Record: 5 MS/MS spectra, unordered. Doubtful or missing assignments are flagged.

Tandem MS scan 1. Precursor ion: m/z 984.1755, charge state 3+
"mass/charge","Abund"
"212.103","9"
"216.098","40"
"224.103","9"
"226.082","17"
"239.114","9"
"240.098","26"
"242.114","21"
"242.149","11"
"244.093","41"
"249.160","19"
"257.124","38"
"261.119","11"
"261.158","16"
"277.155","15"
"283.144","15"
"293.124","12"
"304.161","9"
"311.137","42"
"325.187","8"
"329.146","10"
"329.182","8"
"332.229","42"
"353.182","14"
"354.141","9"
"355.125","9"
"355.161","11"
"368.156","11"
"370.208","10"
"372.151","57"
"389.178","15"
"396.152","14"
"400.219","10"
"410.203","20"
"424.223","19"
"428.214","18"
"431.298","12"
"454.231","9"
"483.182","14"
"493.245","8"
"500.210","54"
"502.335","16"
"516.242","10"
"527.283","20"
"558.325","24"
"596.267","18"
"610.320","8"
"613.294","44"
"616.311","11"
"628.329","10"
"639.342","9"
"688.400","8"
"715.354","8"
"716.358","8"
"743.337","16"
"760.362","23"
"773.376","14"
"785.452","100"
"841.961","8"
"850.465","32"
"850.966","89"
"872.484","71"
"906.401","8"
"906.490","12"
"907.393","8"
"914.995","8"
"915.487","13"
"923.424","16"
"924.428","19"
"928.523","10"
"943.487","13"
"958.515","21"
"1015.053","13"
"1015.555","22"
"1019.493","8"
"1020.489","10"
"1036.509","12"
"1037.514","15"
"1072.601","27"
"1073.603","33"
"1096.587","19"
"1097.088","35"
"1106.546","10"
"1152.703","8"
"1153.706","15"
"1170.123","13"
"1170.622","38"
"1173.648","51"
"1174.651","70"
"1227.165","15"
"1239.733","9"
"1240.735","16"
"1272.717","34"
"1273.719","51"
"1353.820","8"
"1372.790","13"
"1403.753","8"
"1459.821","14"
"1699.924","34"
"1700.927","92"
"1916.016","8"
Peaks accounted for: {"332.229": "y(2)", "431.298": "y(3)", "502.335": "y(4)", "688.400": "y(6)", "785.452": "y(7)", "872.484": "y(8)", "1072.601": "y(10)", "1173.648": "y(11)", "1272.717": "y(12)", "1699.924": "y(17)", "850.465": "y(17)++", "244.093": "b(2)", "372.151": "b(3)", "500.210": "b(4)", "613.294": "b(5)", "760.362": "b(6)", "923.424": "b(7)", "1036.509": "b(8)", "226.082": "b(2)-H2O", "354.141": "b(3)-H2O", "355.125": "b(3)-NH3", "483.182": "b(4)-NH3", "596.267": "b(5)-NH3", "743.337": "b(6)-NH3", "906.401": "b(7)-NH3", "216.098": "a(2)", "224.103": "internal PGS-H2O", "242.114": "internal PGS", "329.146": "internal PGSS", "329.182": "internal ISQ", "355.161": "internal PGEA", "370.208": "internal QQL", "424.223": "internal LFY", "428.214": "internal PGSSV", "454.231": "internal PGEAV", "527.283": "internal PGSSVV", "639.342": "internal PGEAVK[Carbamidomethyl]", "1037.514": "b(8) iso1", "1073.603": "y(10) iso1", "1174.651": "y(11) iso1", "1273.719": "y(12) iso1"}
Assignment: NEQQLFYISQPGSSVVTSLSPGEAVK[Carbamidomethyl]K (moderate, 70%); or NEQQLFYISQPGSSVVTSLSPGEAVKK[Carbamidomethyl] (very low, 5%)
The peaks do not settle the modification site.

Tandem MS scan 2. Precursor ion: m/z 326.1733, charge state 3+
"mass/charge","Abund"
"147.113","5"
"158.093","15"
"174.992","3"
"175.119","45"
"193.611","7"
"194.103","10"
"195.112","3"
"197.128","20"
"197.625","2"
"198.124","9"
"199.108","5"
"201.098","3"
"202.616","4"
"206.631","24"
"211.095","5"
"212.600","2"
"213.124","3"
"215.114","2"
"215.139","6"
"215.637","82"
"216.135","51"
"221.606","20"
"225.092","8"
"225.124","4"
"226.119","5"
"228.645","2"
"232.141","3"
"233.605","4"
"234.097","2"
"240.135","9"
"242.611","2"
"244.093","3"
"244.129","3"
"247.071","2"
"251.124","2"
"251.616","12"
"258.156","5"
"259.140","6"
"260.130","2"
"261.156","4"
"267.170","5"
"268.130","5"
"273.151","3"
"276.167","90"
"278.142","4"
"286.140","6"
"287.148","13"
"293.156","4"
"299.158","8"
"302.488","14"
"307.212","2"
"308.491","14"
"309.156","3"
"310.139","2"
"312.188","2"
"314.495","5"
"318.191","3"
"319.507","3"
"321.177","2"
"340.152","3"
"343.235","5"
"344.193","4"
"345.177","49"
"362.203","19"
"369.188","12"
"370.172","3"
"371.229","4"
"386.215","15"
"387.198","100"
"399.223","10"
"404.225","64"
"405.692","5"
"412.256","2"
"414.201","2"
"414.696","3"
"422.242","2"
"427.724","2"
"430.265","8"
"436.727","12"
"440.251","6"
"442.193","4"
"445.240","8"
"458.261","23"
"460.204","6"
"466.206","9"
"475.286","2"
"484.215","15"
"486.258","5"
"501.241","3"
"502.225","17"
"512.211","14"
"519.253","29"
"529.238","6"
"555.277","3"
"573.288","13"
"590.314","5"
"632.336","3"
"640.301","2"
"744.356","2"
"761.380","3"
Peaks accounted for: {"175.119": "y(1)", "276.167": "y(2)", "404.225": "y(3)", "202.616": "y(3)++", "519.253": "y(4)", "260.130": "y(4)++", "632.336": "y(5)", "761.380": "y(6)", "445.240": "y(7)++", "216.135": "b(2)", "345.177": "b(3)", "458.261": "b(4)", "573.288": "b(5)", "287.148": "b(5)++", "158.093": "y(1)-NH3", "258.156": "y(2)-H2O", "259.140": "y(2)-NH3", "386.215": "y(3)-H2O", "387.198": "y(3)-NH3", "193.611": "y(3)-H2O++", "194.103": "y(3)-NH3++", "501.241": "y(4)-H2O", "502.225": "y(4)-NH3", "251.124": "y(4)-H2O++", "251.616": "y(4)-NH3++", "744.356": "y(6)-NH3", "436.727": "y(7)-NH3++", "198.124": "b(2)-H2O", "199.108": "b(2)-NH3", "440.251": "b(4)-H2O", "555.277": "b(5)-H2O", "278.142": "b(5)-H2O++", "430.265": "a(4)", "244.093": "internal N[Deamidated]Q", "371.229": "internal KEI", "486.258": "internal KEIN[Deamidated]"}
Assignment: SKEIN[Deamidated]QTR (very high, 99%)
Mass error: -0.5 ppm
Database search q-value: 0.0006
Species: Homo sapiens

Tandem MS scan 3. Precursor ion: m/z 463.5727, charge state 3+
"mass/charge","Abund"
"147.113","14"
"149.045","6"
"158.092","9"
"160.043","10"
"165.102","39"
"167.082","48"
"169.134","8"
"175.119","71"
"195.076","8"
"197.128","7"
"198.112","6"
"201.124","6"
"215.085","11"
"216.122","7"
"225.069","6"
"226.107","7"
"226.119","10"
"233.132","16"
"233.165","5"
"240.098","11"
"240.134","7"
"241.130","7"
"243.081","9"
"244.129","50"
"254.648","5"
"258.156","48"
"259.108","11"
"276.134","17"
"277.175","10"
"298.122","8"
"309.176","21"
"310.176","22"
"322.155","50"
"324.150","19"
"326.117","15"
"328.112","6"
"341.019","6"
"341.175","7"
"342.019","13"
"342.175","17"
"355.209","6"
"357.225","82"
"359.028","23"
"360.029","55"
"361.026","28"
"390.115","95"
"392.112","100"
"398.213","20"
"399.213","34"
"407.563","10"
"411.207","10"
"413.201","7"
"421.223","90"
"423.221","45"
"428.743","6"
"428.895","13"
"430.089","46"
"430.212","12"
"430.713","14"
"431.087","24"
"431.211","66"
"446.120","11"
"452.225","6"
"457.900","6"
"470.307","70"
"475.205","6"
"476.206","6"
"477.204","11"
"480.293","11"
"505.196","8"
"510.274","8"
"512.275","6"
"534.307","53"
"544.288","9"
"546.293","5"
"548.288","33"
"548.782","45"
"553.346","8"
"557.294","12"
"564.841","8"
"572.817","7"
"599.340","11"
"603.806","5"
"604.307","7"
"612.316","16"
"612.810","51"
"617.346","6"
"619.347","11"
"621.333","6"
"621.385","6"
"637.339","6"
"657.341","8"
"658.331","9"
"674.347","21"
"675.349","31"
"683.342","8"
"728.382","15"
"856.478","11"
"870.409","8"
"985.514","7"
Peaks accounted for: {"147.113": "y(1)", "244.129": "y(2)", "599.340": "y(5)", "728.382": "y(6)", "856.478": "y(7)", "428.743": "y(7)++", "985.514": "y(8)", "557.294": "y(9)++", "276.134": "b(2)", "226.119": "y(2)-H2O", "548.288": "y(9)-H2O++", "548.782": "y(9)-NH3++", "612.316": "y(10)-H2O++", "259.108": "b(2)-NH3", "457.900": "precursor-NH3+++"}
Assignment: FQQEKEELIN[Ammonia-loss]K (moderate, 75%)

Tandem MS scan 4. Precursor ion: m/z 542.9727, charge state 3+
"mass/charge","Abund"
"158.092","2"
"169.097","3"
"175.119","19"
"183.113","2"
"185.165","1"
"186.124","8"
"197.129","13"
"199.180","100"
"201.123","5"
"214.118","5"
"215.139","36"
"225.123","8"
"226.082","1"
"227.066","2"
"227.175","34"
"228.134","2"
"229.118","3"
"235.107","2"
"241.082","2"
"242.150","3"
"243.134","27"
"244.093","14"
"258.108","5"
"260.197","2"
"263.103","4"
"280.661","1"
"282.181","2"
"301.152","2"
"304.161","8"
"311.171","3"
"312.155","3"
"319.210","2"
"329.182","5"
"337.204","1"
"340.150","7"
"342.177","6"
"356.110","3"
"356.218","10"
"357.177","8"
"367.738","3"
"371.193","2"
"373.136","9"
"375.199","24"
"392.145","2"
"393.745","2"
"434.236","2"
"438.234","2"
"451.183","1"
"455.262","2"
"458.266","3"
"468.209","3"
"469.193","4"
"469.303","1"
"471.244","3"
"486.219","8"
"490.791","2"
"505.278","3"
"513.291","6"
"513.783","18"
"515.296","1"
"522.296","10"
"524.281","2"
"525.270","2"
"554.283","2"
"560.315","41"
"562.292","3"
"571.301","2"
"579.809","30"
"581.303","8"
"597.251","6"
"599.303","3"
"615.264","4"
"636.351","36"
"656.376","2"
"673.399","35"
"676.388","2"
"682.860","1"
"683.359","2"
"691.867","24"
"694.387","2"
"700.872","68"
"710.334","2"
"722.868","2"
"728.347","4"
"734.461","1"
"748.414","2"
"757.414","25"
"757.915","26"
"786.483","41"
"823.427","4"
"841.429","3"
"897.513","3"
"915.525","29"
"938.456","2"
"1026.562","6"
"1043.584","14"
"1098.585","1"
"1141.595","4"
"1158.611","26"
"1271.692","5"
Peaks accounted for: {"175.119": "y(1)", "304.161": "y(2)", "375.199": "y(3)", "560.315": "y(4)", "280.661": "y(4)++", "673.399": "y(5)", "337.204": "y(5)++", "786.483": "y(6)", "393.745": "y(6)++", "915.525": "y(7)", "458.266": "y(7)++", "1043.584": "y(8)", "522.296": "y(8)++", "1158.611": "y(9)", "579.809": "y(9)++", "1271.692": "y(10)", "636.351": "y(10)++", "700.872": "y(11)++", "757.414": "y(12)++", "505.278": "y(12)+++", "227.175": "b(2)", "356.218": "b(3)", "469.303": "b(4)", "841.429": "b(7)", "158.092": "y(1)-NH3", "656.376": "y(5)-NH3", "897.513": "y(7)-H2O", "1026.562": "y(8)-NH3", "513.291": "y(8)-H2O++", "513.783": "y(8)-NH3++", "1141.595": "y(9)-NH3", "571.301": "y(9)-NH3++", "691.867": "y(11)-H2O++", "748.414": "y(12)-H2O++", "823.427": "b(7)-H2O", "199.180": "a(2)", "201.123": "internal LD-CO", "215.139": "internal LE-CO", "225.123": "internal LE-H2O", "229.118": "internal LD", "243.134": "internal LE", "244.093": "internal DQ", "258.108": "internal QE", "357.177": "internal LDQ", "371.193": "internal QEL", "373.136": "internal DQE", "471.244": "internal LELD", "486.219": "internal ELDQ", "757.915": "y(12)++ iso1"}
Assignment: ILELDQELIK[Carbamidomethyl]AER (high, 90%)
Mass error: -1.6 ppm
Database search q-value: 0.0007
Species: Homo sapiens

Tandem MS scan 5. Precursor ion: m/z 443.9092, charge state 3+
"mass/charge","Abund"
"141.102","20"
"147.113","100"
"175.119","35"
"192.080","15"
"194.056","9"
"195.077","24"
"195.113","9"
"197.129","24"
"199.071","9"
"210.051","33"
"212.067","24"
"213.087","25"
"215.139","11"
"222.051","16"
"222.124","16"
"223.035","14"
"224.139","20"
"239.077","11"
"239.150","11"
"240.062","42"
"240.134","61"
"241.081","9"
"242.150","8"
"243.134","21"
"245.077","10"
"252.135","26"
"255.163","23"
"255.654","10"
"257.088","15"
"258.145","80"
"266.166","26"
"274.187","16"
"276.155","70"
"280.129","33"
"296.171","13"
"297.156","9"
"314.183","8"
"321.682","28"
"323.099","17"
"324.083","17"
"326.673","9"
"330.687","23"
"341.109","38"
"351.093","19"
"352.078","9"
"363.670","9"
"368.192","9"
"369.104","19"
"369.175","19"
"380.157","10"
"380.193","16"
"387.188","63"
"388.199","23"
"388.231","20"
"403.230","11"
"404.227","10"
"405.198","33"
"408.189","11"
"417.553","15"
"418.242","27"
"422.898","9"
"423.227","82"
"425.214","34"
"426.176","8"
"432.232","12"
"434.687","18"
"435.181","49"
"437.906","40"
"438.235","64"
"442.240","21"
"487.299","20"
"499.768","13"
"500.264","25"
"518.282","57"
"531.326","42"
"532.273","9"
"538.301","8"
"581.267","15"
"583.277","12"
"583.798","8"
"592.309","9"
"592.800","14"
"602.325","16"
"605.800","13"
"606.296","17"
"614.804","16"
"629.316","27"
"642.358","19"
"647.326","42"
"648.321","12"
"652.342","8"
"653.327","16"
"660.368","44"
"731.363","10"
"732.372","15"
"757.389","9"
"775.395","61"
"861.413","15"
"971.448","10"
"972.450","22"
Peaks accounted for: {"147.113": "y(1)", "418.242": "y(3)", "531.326": "y(4)", "266.166": "y(4)++", "660.368": "y(5)", "330.687": "y(5)++", "775.395": "y(6)", "388.199": "y(6)++", "314.183": "b(2)", "442.240": "b(3)", "592.309": "b(9)++", "642.358": "y(5)-H2O", "321.682": "y(5)-H2O++", "757.389": "y(6)-H2O", "499.768": "y(8)-H2O++", "500.264": "y(8)-NH3++", "296.171": "b(2)-H2O", "297.156": "b(2)-NH3", "425.214": "b(3)-NH3", "538.301": "b(4)-NH3", "652.342": "b(5)-H2O", "653.327": "b(5)-NH3", "326.673": "b(5)-H2O++", "583.798": "b(9)-NH3++", "437.906": "precursor-H2O+++", "438.235": "precursor-NH3+++"}
Assignment: QK[Carbamidomethyl]QIDEIRDK (moderate, 65%); or [Carbamidomethyl]-QKQIDEIRDK (very low, 10%)
The peaks do not settle the modification site.

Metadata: Source organism: Homo sapiens. Protein cleavage by trypsin. Acquisition was done on Orbitrap Exploris 480. Multiply charged fragments may be listed at their singly charged m/z, since the data were charge-deconvoluted.